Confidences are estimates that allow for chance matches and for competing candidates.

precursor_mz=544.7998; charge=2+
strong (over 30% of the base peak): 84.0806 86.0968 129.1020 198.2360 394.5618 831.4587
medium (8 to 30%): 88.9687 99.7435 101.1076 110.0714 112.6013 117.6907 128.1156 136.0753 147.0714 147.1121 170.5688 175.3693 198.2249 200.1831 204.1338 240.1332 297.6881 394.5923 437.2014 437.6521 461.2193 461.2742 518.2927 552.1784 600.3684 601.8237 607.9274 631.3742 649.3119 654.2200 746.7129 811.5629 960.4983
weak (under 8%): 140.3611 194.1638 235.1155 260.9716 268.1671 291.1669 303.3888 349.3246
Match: KEAEIGGLSGK, 99%
Modified residues: none
Intensity explained: 49%
Bonds covered: 8 of 10
Neutral mass: 1087.585 Da
Fragment matches:
| m/z | ion |
|---|---|
| 147.1121 | y1 |
| 204.1338 | y2 |
| 291.1669 | y3 |
| 461.2742 | y5 |
| 518.2927 | y6 |
| 631.3742 | y7 |
| 831.4587 | y9 |
| 960.4983 | y10 |
| 129.1020 | y1-H2O |
| 240.1332 | b2-H2O |
| 101.1076 | a1 |
| 84.0806 | immonium K-NH3 |
| 86.0968 | immonium L/I |

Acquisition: In terms of species, the sample is from Schistosoma mansoni. Recorded for this sample: material: esophageal fragment of adult worm; time: adult, 45 days after mouse infection. Protease: trypsin. Instrument used: Q Exactive HF.